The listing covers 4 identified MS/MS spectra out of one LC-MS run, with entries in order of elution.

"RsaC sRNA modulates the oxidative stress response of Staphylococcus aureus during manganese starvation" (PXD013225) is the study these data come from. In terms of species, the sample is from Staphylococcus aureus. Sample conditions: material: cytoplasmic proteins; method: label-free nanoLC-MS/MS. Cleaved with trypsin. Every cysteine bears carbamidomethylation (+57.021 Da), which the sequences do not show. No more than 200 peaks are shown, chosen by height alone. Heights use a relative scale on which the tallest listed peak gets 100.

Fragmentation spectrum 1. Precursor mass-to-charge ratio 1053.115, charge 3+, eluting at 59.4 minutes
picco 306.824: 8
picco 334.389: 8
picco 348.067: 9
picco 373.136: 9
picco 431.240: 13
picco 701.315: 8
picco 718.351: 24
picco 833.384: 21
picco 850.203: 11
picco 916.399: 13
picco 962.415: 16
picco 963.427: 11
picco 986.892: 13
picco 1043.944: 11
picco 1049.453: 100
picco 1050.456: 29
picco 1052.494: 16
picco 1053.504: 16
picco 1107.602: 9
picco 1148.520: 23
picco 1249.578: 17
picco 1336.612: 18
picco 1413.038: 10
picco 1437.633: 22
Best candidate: VKEDAEDETNEDEQSTSTVSEDGTEQQR at M+1 [90%]
Calculated mass: 3155.3134 Da; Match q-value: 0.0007
Annotation:
- y9+, 1049.453
- y9+ iso1, 1050.456
- y6+, 718.351
- y10+, 1148.520
- y13+, 1437.633
- y7+, 833.384
- y12+, 1336.612
- y11+, 1249.578
- y8+, 962.415
- y3+, 431.240
- b8+, 916.399
- y8+ iso1, 963.427
- internal DEQ, 373.136
- y6-NH3+, 701.315

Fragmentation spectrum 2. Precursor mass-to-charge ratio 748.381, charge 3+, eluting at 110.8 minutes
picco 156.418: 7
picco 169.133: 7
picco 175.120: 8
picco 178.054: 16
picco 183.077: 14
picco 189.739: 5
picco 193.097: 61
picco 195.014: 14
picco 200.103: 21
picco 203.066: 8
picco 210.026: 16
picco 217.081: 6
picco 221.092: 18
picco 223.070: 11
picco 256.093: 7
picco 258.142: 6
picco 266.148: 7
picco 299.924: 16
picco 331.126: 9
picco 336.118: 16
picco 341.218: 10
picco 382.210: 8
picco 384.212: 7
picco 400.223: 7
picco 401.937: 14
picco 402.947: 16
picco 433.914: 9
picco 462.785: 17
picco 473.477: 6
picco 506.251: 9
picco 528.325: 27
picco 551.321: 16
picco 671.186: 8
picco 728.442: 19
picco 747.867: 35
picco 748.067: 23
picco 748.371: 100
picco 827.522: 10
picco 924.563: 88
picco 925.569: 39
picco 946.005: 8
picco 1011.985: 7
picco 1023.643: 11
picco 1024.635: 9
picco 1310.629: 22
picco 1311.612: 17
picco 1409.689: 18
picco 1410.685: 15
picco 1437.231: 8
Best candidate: AQQN[Deamidated]GEFDSEIVPVSIPQRK [85%] or anything else [15%]
Calculated mass: 2242.1230 Da
Annotation:
- y8+, 924.563
- y8+ iso1, 925.569
- y4+, 528.325
- b2+, 200.103
- y6+, 728.442
- y8++, 462.785
- b2-NH3+, 183.077

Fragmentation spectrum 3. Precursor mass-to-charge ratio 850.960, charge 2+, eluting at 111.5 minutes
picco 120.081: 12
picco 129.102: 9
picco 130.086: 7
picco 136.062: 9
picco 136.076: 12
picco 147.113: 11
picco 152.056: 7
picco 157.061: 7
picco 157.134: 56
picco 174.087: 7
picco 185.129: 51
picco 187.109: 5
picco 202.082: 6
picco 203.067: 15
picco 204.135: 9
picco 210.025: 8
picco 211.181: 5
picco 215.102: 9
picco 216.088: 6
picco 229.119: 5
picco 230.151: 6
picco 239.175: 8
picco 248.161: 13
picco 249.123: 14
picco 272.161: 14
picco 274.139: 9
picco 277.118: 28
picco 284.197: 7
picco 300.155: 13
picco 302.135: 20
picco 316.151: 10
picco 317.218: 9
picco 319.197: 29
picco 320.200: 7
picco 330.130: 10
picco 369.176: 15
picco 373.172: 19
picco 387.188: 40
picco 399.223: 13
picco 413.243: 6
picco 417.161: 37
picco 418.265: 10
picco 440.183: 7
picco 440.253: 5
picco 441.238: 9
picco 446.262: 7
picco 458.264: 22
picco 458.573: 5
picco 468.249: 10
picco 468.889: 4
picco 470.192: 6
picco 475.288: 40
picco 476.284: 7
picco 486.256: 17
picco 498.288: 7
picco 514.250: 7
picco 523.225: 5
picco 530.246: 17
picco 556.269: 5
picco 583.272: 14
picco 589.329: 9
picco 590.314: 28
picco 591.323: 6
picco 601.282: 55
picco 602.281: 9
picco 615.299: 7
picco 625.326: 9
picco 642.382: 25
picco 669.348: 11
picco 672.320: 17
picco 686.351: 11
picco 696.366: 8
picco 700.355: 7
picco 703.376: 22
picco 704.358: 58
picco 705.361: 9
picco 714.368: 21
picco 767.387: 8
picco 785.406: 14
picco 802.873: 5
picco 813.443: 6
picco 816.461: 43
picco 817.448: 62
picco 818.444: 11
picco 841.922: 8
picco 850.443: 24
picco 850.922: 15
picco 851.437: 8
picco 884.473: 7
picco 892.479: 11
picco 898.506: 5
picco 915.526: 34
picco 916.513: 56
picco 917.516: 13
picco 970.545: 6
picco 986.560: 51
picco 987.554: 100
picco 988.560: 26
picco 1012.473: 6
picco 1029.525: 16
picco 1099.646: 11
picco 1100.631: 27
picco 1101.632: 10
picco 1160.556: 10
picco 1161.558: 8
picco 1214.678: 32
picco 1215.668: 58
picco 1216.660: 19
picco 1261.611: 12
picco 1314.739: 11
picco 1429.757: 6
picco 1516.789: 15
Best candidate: ALSDVDIAVINN[Deamidated]GVATK [98%]
Calculated mass: 1699.8992 Da; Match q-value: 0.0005
Annotation:
- y10+, 987.554
- y8+, 817.448
- y12+, 1215.668
- y7+, 704.358
- y9+, 916.513
- a2+, 157.134
- b6+, 601.282
- b2+, 185.129
- y5+, 475.288
- b4+, 387.188
- internal SDVD, 417.161
- y3+, 319.197
- y6+, 590.314
- y11+, 1100.631
- y10+ iso1, 988.560
- y5-NH3+, 458.264
- b7+, 714.368
- internal SDV, 302.135
- b5+, 486.256
- internal SD, 203.067
- b4-H2O+, 369.176
- y15+, 1516.789
- b6-H2O+, 583.272
- b3+, 272.161
- b8+, 785.406
- internal DIA, 300.155
- internal VDIA, 399.223
- y2+, 248.161
- y9+ iso1, 917.516
- y7-H2O+, 686.351
- y1+, 147.113
- y13+, 1314.739
- b5-H2O+, 468.249
- y11+ iso1, 1101.632
- y4+, 418.265
- internal LSD, 316.151
- internal DVD, 330.130
- internal DV, 215.102
- y7+ iso1, 705.361
- b6+ iso1, 602.281
- y1-H2O+, 129.102
- b8-H2O+, 767.387
- b9+, 884.473
- y1-NH3+, 130.086
- internal IAV, 284.197
- y3+ iso1, 320.200
- y2-H2O+, 230.151
- y6+ iso1, 591.323
- y14+, 1429.757
- y9-H2O+, 898.506
- internal DI, 229.119
- internal DV-CO, 187.109

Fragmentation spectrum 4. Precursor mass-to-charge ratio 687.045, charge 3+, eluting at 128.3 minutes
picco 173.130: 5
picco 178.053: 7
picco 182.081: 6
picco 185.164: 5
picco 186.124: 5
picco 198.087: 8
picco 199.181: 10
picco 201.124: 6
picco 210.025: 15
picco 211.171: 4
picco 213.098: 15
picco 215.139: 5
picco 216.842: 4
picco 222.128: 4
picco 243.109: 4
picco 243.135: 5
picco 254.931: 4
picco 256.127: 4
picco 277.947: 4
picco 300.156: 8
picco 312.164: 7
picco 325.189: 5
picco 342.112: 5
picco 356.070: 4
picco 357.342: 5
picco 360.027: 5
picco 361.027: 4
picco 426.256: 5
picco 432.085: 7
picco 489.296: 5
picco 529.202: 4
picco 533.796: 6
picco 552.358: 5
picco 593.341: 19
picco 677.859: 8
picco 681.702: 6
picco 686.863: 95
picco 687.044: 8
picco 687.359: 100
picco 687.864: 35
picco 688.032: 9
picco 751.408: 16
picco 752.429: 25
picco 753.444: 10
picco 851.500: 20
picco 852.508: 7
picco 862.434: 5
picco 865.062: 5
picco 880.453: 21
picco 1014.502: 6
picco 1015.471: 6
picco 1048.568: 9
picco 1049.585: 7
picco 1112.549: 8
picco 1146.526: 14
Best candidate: DAIKPNLVQSIEGTPALVHG [90%]
Calculated mass: 2058.1110 Da; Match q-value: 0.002
Annotation:
- b7+, 752.429
- y9+, 880.453
- b8+, 851.500
- y6+, 593.341
- y8+, 751.408
- y2+, 213.098
- b10-H2O+, 1048.568
- b3+, 300.156
- precursor+++, 687.044
- y3+, 312.164
- b8+ iso1, 852.508
- internal SI, 201.124
- b10++, 533.796
- internal IE, 243.135
- internal IE-CO, 215.139
- y9-H2O+, 862.434
- b8++, 426.256
- internal PNL, 325.189
- internal SI-CO, 173.130
- internal GTP, 256.127